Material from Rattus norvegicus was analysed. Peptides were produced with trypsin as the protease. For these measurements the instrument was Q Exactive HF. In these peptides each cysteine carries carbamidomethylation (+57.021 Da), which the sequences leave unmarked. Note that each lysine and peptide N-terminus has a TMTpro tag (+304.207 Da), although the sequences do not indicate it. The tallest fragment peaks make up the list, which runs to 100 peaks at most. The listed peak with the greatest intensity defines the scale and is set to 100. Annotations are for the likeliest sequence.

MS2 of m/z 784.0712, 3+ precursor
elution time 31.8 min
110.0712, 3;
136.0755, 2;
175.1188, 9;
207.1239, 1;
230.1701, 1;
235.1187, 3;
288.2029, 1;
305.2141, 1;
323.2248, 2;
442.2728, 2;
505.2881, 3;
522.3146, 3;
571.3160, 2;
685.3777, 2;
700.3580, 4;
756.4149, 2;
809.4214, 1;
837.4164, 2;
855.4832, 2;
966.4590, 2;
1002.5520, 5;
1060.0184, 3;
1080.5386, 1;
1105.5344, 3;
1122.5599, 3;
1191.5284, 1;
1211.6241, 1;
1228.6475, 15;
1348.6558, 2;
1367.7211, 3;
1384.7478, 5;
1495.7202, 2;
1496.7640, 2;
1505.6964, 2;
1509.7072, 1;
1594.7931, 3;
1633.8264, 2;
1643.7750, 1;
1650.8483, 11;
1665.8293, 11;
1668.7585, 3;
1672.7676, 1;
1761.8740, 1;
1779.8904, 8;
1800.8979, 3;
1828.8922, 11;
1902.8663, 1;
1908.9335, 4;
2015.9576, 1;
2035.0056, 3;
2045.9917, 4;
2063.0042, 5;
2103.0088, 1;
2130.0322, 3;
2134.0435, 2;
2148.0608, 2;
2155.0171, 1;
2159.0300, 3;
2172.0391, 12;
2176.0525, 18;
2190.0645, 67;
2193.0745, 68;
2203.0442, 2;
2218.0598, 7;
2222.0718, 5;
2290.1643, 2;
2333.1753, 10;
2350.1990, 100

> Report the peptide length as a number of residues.
The peptide is 16 residues long.

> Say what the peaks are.
175.1188 = y1 +R, 288.2029 = y2 +L, 522.3146 = y4 +PH, 685.3777 = y5 +Y, 756.4149 = y6 +A, 855.4832 = y7 +V, 1002.5520 = y8 +F, 1228.6475 = y10 +PE, 1384.7478 = y11 +R, 1650.8483 = y13 +HE, 1779.8904 = y14 +E, 1908.9335 = y15 +E, 442.2728 = b1 +H, 571.3160 = b2 +E, 700.3580 = b3 +E, 837.4164 = b4 +H, 966.4590 = b5 +E, 1122.5599 = b6 +R, 1348.6558 = b8 +PE, 1495.7202 = b9 +F, 1594.7931 = b10 +V, 1665.8293 = b11 +A, 1828.8922 = b12 +Y, 2063.0042 = b14 +PH, 505.2881 = y4-NH3, 1211.6241 = y10-NH3, 1367.7211 = y11-NH3, 1496.7640 = y12-NH3, 1633.8264 = y13-NH3, 1761.8740 = y14-H2O, 1105.5344 = b6-NH3, 2045.9917 = b14-NH3, 809.4214 = a4, 1800.8979 = a12, 2035.0056 = a14, 2350.1990 = prec, 110.0712 = imm. H, 136.0755 = imm. Y, 305.2141 = tag ion

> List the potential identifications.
{"HEEHERPEFVAYPHLR": "almost certain, 99%"}